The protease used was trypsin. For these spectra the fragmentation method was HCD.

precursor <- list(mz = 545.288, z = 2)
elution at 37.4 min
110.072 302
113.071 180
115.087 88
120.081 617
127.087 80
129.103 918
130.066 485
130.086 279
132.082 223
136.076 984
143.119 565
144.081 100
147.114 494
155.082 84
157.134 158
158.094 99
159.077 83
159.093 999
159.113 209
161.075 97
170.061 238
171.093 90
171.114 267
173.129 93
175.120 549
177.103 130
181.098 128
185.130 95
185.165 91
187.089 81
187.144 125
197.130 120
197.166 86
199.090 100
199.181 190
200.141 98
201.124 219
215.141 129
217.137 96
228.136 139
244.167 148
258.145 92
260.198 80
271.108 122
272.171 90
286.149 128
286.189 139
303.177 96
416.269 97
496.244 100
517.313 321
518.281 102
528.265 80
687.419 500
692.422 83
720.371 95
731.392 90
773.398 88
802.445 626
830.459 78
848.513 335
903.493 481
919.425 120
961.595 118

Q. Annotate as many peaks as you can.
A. y1 +R 175.120, y2 +Q 303.177, y4 +TL 517.313, y6 +GL 687.419, y7 +D 802.445, y8 +T 903.493, y1-NH3 158.094, y2-NH3 286.149, immonium W 159.093

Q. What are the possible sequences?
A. WTDGLTLQR (0.99)